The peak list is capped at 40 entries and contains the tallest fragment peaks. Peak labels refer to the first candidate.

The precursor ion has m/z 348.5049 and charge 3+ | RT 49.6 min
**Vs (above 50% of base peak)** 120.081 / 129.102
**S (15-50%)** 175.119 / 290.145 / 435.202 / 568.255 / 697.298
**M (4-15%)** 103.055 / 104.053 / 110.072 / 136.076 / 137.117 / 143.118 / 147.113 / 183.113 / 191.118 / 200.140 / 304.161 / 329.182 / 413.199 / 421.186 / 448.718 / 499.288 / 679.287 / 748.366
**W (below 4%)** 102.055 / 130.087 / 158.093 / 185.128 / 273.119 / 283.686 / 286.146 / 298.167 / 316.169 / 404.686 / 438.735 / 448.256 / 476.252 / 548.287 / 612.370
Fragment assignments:
102.06  immonium E
104.05  immonium M
120.08  immonium F
158.09  y1-NH3
175.12  y1
191.12  a2
200.14  AK internal
273.12  y2-NH3
290.15  y2
329.18  AKE internal
404.69  y6-NH3++
413.20  y6++
421.19  y3
435.20  b7++
448.26  a4
448.72  y7++
476.25  b4
568.26  y4
679.29  y5-H2O
697.30  y5
Possible identities:
#1 FAKEFMDR - 99%
Share of listed intensity explained: 65% | Protein: Trifunctional purine biosynthetic protein adenosine-3 (GART, P22102) | Protein positions: 109-116 | Residues whose order the peaks leave open: none

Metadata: Sample: Homo sapiens. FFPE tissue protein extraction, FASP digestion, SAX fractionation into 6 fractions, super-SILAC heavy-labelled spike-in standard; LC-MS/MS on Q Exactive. Recorded for this sample: material: prostate tissue, FFPE radical prostatectomy; extract: whole cell protein extract, FASP digest; method: super-SILAC spike-in, SAX fractionation, Q Exactive. The enzyme used for digestion was trypsin. Which fragmentation method? HCD.